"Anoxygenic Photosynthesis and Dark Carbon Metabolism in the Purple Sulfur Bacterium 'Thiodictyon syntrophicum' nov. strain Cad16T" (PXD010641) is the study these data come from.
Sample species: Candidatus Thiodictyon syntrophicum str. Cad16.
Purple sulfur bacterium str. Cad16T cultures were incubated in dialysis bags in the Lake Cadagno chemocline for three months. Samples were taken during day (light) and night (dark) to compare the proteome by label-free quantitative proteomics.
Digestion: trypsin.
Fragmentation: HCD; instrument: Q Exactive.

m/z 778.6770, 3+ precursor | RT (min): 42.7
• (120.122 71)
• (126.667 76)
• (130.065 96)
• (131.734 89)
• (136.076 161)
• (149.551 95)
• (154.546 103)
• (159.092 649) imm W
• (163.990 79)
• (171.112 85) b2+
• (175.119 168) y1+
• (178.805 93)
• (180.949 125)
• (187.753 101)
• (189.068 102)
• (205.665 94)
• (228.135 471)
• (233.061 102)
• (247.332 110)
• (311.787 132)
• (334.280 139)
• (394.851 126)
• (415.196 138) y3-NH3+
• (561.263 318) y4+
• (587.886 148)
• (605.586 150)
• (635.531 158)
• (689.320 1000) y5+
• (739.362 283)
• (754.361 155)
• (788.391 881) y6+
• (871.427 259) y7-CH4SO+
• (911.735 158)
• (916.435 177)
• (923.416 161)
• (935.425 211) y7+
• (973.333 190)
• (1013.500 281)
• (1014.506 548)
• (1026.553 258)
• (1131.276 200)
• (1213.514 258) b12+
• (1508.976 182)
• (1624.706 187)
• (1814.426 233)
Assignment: IGEVHDGAATM(+15.99)DWM(+15.99)VQEQER, probability 90%
Modifications: oxidation on M11 and oxidation on M14
Elemental formula: C96H148N28O36S2
Monoisotopic mass: 2333.0052 Da
Precursor mass error: +1.7 ppm
Explained intensity: 40%
Bond coverage: 7 of 19
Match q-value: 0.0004
Source protein: Elongation factor G (fusA, A0A2K8UDK0)
Position in protein: 40-59
Taxon: Candidatus Thiodictyon